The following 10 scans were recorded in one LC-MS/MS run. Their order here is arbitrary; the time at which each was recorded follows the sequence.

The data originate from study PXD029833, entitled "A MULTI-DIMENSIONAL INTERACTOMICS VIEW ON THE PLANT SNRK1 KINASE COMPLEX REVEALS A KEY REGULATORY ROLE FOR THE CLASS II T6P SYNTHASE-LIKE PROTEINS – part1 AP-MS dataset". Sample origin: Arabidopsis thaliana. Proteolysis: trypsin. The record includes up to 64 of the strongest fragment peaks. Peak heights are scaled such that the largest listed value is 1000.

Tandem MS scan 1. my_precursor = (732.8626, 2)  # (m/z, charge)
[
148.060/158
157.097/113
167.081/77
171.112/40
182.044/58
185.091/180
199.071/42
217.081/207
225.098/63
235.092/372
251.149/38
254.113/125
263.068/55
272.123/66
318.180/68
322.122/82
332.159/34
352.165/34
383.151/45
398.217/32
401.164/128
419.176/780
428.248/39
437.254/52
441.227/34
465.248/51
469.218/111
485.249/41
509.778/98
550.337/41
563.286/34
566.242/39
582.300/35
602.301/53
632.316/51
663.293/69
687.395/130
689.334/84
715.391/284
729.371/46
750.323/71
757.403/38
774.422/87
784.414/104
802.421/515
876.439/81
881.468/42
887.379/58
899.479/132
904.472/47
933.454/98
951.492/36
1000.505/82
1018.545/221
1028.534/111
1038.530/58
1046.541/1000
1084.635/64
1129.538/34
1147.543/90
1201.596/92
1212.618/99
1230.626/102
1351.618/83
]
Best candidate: LGFFLHSPFPSSE
Confidence: very strong, 99%
Next best: none close
Matched peaks: [(148.06, "y1"), (235.09, "y2"), (322.12, "y3"), (419.18, "y4"), (566.24, "y5"), (663.29, "y6"), (750.32, "y7"), (887.38, "y8"), (1147.54, "y10"), (1351.62, "y12"), (171.11, "b2"), (318.18, "b3"), (465.25, "b4"), (715.39, "b6"), (802.42, "b7"), (899.48, "b8"), (1046.54, "b9"), (1230.63, "b11"), (217.08, "y2-H2O"), (401.16, "y4-H2O"), (1129.54, "y10-H2O"), (784.41, "b7-H2O"), (881.47, "b8-H2O"), (1028.53, "b9-H2O"), (1212.62, "b11-H2O"), (437.25, "a4"), (687.40, "a6"), (774.42, "a7"), (1018.55, "a9"), (157.10, "internal SP-CO"), (167.08, "internal SP-H2O"), (185.09, "internal SP"), (225.10, "internal HS"), (251.15, "internal LH"), (254.11, "internal PSS-H2O"), (272.12, "internal PSS"), (332.16, "internal SPF"), (352.17, "internal GFF"), (398.22, "internal FLH"), (469.22, "internal HSPF"), (485.25, "internal FLHS")]
Elution time: 44.3 minutes

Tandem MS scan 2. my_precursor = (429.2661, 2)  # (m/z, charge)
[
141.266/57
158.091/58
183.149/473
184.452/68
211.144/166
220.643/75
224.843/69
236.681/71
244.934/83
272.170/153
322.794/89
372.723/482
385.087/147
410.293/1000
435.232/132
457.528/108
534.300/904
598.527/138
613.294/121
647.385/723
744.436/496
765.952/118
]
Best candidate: IPLVYPR
Confidence: very strong, 99%
Next best: none close
Matched peaks: [(272.17, "y2"), (435.23, "y3"), (534.30, "y4"), (647.39, "y5"), (744.44, "y6"), (372.72, "y6++"), (211.14, "b2"), (158.09, "y1-NH3"), (183.15, "a2")]
Elution time: 40.2 minutes

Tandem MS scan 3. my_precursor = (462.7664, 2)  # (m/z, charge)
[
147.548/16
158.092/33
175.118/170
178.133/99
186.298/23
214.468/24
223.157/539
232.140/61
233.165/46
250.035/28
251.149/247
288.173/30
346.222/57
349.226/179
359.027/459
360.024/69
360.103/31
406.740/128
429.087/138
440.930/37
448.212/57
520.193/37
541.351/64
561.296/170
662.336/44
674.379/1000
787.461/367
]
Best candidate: HIILSEGR
Confidence: very strong, 99%
Next best: none close
Matched peaks: [(175.12, "y1"), (232.14, "y2"), (448.21, "y4"), (561.30, "y5"), (674.38, "y6"), (787.46, "y7"), (251.15, "b2"), (158.09, "y1-NH3"), (346.22, "b3-H2O"), (223.16, "a2")]
Elution time: 32.0 minutes

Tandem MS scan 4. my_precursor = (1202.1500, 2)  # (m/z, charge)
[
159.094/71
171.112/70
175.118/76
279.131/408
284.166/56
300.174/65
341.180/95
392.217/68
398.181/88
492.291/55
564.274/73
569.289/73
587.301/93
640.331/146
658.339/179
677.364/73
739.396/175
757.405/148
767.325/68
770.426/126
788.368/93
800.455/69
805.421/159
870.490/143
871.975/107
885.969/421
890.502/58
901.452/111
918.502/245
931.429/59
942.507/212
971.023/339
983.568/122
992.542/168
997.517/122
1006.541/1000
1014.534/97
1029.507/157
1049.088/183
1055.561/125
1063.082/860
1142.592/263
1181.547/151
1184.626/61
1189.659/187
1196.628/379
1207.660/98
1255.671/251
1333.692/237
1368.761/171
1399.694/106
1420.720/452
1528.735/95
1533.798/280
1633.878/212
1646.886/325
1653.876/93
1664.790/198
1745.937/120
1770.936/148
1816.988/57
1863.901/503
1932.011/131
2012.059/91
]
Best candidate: VASTIDAVLLSHPDTLHIGALPY
Confidence: very strong, 99%
Next best: none close
Matched peaks: [(279.13, "y2"), (392.22, "y3"), (770.43, "y7"), (1196.63, "y11"), (1333.69, "y12"), (1420.72, "y13"), (1533.80, "y14"), (1646.89, "y15"), (1745.94, "y16"), (1816.99, "y17"), (1932.01, "y18"), (171.11, "b2"), (587.30, "b6"), (658.34, "b7"), (757.41, "b8"), (870.49, "b9"), (983.57, "b10"), (1207.66, "b12"), (1633.88, "b16"), (1770.94, "b17"), (885.97, "b17++"), (942.51, "b18++"), (971.02, "b19++"), (2012.06, "b20"), (1006.54, "b20++"), (1063.08, "b21++"), (341.18, "b4-H2O"), (569.29, "b6-H2O"), (640.33, "b7-H2O"), (739.40, "b8-H2O"), (1189.66, "b12-H2O"), (564.27, "internal PDTLH"), (677.36, "internal PDTLHI")]
Elution time: 44.3 minutes

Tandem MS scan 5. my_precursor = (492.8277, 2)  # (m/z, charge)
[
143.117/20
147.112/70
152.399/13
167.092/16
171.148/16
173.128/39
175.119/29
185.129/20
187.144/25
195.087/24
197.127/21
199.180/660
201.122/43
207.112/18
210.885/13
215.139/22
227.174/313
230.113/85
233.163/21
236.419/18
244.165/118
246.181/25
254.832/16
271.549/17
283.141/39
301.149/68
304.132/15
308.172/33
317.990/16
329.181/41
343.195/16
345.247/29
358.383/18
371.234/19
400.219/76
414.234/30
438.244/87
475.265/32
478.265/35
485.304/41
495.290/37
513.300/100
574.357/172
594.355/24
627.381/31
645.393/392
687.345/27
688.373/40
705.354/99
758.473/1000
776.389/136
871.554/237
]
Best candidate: ILLATQVVK
Confidence: very strong, 99%
Next best: none close
Matched peaks: [(147.11, "y1"), (246.18, "y2"), (345.25, "y3"), (574.36, "y5"), (645.39, "y6"), (758.47, "y7"), (871.55, "y8"), (227.17, "b2"), (627.38, "y6-H2O"), (371.23, "y7-NH3++"), (199.18, "a2"), (185.13, "internal LA"), (230.11, "internal TQ"), (283.14, "internal ATQ-H2O"), (301.15, "internal ATQ"), (329.18, "internal TQV"), (400.22, "internal ATQV"), (414.23, "internal LATQ")]
Elution time: 40.4 minutes

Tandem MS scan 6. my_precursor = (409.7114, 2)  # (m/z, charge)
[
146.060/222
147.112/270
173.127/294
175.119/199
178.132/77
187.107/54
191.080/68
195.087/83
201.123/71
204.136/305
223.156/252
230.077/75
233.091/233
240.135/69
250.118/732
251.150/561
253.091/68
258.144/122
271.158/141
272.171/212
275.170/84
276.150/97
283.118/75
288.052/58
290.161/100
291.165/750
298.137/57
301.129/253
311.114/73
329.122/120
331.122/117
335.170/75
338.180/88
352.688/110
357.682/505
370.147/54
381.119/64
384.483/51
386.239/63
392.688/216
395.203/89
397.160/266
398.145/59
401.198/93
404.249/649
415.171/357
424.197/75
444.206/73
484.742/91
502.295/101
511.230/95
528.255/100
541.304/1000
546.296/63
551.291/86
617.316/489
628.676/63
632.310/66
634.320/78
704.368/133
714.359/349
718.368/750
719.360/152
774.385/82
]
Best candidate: NYHLSGK
Confidence: very strong, 99%
Next best: none close
Matched peaks: [(147.11, "y1"), (204.14, "y2"), (291.17, "y3"), (404.25, "y4"), (541.30, "y5"), (271.16, "y5++"), (704.37, "y6"), (352.69, "y6++"), (415.17, "b3"), (528.26, "b4"), (187.11, "y2-NH3"), (386.24, "y4-H2O"), (397.16, "b3-H2O"), (398.15, "b3-NH3"), (511.23, "b4-NH3"), (250.12, "a2"), (401.20, "parent-NH3++"), (173.13, "internal LS-CO"), (201.12, "internal LS"), (223.16, "internal HL-CO"), (240.14, "internal LSG-H2O"), (251.15, "internal HL"), (258.14, "internal LSG"), (301.13, "internal YH"), (338.18, "internal HLS"), (395.20, "internal HLSG")]
Elution time: 27.7 minutes

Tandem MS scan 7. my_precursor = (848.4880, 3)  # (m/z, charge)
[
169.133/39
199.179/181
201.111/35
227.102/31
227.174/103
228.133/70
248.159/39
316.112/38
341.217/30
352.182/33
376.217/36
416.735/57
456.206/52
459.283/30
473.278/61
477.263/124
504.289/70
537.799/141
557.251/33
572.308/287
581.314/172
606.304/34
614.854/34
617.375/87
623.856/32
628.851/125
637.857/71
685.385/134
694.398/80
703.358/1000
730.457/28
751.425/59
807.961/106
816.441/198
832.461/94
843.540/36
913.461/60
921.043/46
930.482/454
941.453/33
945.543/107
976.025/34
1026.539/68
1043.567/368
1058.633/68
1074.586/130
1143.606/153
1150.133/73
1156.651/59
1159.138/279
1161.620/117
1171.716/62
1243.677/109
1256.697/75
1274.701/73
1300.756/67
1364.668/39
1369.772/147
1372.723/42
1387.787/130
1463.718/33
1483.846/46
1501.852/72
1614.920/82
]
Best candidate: ILPVGIHISQLQ(deam)SILNLPETQTK
Confidence: very strong, 99%
Next best: none close
Matched peaks: [(248.16, "y2"), (376.22, "y3"), (477.26, "y4"), (606.30, "y5"), (703.36, "y6"), (352.18, "y6++"), (816.44, "y7"), (930.48, "y8"), (1043.57, "y9"), (1156.65, "y10"), (1243.68, "y11"), (1372.72, "y12"), (976.03, "y17++"), (1159.14, "y21++"), (227.17, "b2"), (730.46, "b7"), (843.54, "b8"), (1058.63, "b10"), (1171.72, "b11"), (1300.76, "b12"), (1387.79, "b13"), (694.40, "b13++"), (921.04, "b17++"), (913.46, "y8-NH3"), (1026.54, "y9-NH3"), (1150.13, "y21-H2O++"), (1369.77, "b13-H2O"), (685.39, "b13-H2O++"), (1483.85, "b14-NH3"), (199.18, "a2"), (227.10, "internal PE"), (228.13, "internal LN"), (341.22, "internal ILN"), (456.21, "internal PETQ"), (504.29, "internal PVGIH"), (557.25, "internal PETQT"), (617.38, "internal PVGIHI")]
Elution time: 45.1 minutes

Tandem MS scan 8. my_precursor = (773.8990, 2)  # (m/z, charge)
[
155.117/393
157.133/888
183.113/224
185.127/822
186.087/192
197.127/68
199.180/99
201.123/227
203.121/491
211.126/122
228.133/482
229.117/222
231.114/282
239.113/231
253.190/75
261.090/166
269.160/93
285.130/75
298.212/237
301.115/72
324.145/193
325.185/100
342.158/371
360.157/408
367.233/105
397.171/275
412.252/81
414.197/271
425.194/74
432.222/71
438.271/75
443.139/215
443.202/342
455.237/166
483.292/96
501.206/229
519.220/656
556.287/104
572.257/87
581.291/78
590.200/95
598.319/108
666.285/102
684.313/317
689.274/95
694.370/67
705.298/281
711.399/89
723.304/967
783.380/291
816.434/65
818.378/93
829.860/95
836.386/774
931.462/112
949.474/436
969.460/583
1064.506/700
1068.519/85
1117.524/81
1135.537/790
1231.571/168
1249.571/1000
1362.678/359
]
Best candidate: ALLNADLIGFHTFD
Confidence: very strong, 99%
Next best: none close
Matched peaks: [(519.22, "y4"), (666.29, "y5"), (723.30, "y6"), (836.39, "y7"), (949.47, "y8"), (1064.51, "y9"), (1135.54, "y10"), (1249.57, "y11"), (1362.68, "y12"), (185.13, "b2"), (298.21, "b3"), (412.25, "b4"), (483.29, "b5"), (598.32, "b6"), (711.40, "b7"), (501.21, "y4-H2O"), (705.30, "y6-H2O"), (818.38, "y7-H2O"), (931.46, "y8-H2O"), (1117.52, "y10-H2O"), (1231.57, "y11-H2O"), (581.29, "b6-NH3"), (694.37, "b7-NH3"), (157.13, "a2"), (186.09, "internal NA"), (201.12, "internal DL-CO"), (228.13, "internal LN"), (229.12, "internal DL"), (239.11, "internal HT"), (301.12, "internal NAD"), (414.20, "internal LNAD"), (443.20, "internal GFHT"), (455.24, "internal IGFH")]
Elution time: 44.8 minutes

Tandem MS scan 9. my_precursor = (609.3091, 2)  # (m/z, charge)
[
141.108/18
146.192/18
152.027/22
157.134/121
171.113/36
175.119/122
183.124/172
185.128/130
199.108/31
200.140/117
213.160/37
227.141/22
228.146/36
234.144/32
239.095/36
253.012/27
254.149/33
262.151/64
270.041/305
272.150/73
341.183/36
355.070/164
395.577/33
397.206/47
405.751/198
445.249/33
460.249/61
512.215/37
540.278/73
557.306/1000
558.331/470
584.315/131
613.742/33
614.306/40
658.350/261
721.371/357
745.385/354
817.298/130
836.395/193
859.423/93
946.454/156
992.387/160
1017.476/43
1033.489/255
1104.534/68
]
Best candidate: LASSNSTPPTSR
Confidence: very strong, 99%
Next best: none close
Matched peaks: [(175.12, "y1"), (262.15, "y2"), (460.25, "y4"), (557.31, "y5"), (658.35, "y6"), (745.39, "y7"), (859.42, "y8"), (946.45, "y9"), (1033.49, "y10"), (1104.53, "y11"), (185.13, "b2"), (540.28, "y5-NH3"), (254.15, "b3-H2O"), (341.18, "b4-H2O"), (157.13, "a2"), (171.11, "internal TP-CO"), (199.11, "internal TP"), (397.21, "internal TPPT")]
Elution time: 28.4 minutes

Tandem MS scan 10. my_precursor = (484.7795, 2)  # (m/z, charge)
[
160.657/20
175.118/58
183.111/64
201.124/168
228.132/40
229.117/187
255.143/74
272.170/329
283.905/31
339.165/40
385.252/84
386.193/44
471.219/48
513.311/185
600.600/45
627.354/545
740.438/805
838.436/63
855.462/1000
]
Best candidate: IDLNQIPR
Confidence: very strong, 99%
Next best: none close
Matched peaks: [(175.12, "y1"), (272.17, "y2"), (385.25, "y3"), (513.31, "y4"), (627.35, "y5"), (740.44, "y6"), (855.46, "y7"), (229.12, "b2"), (255.14, "y2-NH3"), (838.44, "y7-NH3"), (201.12, "a2"), (228.13, "internal LN"), (471.22, "internal DLNQ")]
Elution time: 39.7 minutes